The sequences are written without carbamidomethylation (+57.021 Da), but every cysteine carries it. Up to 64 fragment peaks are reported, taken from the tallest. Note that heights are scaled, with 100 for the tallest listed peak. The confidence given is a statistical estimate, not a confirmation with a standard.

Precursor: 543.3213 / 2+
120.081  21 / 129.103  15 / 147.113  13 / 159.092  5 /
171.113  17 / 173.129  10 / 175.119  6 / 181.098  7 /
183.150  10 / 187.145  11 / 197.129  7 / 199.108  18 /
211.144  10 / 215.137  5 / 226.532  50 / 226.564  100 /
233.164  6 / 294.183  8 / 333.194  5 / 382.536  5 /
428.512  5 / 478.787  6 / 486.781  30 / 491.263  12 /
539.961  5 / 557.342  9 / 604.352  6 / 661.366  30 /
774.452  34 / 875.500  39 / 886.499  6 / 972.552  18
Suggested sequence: IPTLGLGTWK
ID confidence: secure, 99%
Chemical formula: C52H84N12O13
Calculated mass: 1084.6281 Da
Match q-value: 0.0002
Residues whose order the peaks leave open: G7-T8
Assignments: {"y(1)-H2O": 129.103, "y(1)": 147.113, "imm. W": 159.092, "LG internal": 171.113, "PT-H2O internal": 181.098, "a(2)": 183.150, "TL-CO internal": 187.145, "TL-H2O internal": 197.129, "PT internal": 199.108, "b(2)": 211.144, "TL internal": 215.137, "b(3)-H2O": 294.183, "y(2)": 333.194, "y(9)++": 486.781, "y(4)": 491.263, "y(5)": 604.352, "y(6)": 661.366, "y(7)": 774.452, "y(8)": 875.500, "y(9)": 972.552}

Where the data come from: The sample was taken from Fomitopsis pinicola. The peptides result from digestion with trypsin. Acquisition was done on Orbitrap Exploris 480.